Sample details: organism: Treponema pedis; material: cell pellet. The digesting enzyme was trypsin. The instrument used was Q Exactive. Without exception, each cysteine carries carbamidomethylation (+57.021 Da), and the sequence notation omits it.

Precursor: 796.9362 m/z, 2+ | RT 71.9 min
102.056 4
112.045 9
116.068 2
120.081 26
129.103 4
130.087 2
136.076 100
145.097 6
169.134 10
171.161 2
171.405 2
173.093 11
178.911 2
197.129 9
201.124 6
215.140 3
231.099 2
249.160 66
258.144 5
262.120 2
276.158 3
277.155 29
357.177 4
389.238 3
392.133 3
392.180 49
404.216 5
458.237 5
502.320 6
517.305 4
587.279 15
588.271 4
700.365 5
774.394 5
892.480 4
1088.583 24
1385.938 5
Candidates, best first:
1) YIDLPVFNELLEK: 0.99
Modified residues: none
Monoisotopic mass: 1591.8498 Da
Precursor error: +5.1 ppm
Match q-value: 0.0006
Protein match: Lipoprotein (TPE_1219, S6A8F0)
Observed mass: 1591.858 Da
Order not fixed by the main ion series: Y1-I2, P5-V6, F7-E9, E12-K13
Fragment annotation: 102.056: Imm-E, 120.081: Imm-F, 129.103: y1-H2O, 130.087: y1-NH3, 136.076: Imm-Y, 169.134: int PV-CO, 197.129: int PV, 249.160: a2, 258.144: y2-H2O, 262.120: int FN, 276.158: y2, 277.155: b2, 357.177: int NEL, 389.238: y3, 392.180: b3, 458.237: int PVFN, 502.320: y4, 587.279: int PVFNE, 700.365: int PVFNEL, 892.480: y7, 1088.583: y9